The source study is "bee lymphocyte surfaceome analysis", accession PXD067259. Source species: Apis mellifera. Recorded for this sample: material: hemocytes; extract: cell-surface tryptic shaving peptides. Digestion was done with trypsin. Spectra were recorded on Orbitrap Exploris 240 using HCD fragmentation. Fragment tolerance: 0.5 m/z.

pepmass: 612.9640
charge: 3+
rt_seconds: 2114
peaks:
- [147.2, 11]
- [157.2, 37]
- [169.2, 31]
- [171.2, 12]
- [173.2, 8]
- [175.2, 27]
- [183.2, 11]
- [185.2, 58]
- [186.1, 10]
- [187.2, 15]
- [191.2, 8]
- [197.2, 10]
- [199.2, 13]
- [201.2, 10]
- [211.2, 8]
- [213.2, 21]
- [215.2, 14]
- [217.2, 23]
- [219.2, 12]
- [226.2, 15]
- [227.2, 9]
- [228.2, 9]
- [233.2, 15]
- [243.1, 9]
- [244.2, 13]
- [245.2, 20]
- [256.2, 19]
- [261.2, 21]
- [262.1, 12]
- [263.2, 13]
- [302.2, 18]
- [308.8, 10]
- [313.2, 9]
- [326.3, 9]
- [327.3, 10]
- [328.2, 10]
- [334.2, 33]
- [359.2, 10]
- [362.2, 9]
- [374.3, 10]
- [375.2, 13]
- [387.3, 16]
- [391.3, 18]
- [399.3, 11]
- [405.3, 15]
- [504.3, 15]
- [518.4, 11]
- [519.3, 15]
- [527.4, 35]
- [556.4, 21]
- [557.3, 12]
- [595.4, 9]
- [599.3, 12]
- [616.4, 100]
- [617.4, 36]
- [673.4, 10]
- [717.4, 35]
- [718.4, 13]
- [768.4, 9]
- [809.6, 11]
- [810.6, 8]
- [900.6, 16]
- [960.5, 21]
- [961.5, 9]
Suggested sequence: IAAFDVLM(ox)NETPQSER
How sure: 99%
Modifications: oxidation on M8; Formula: C78H125N21O28S; Theoretical neutral mass: 1835.8724 Da; Mass error: -1.2 ppm; Bonds covered: 9 of 15; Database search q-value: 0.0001; Protein's organism: Apis mellifera; Neutral mass: 1835.870 Da
Marked peaks: 616.4 -> y5, 185.2 -> b2, 157.2 -> a2, 717.4 -> y6, 175.2 -> y1, 960.5 -> y8, 256.2 -> b3, 391.3 -> y3, 519.3 -> y4, 718.4 -> y6 iso1, 599.3 -> y5-NH3 or b6-H2O, 518.4 -> b5, 359.2 -> y6++, 308.8 -> y5++, 374.3 -> y3-NH3, 228.2 -> a3, 961.5 -> y8 iso1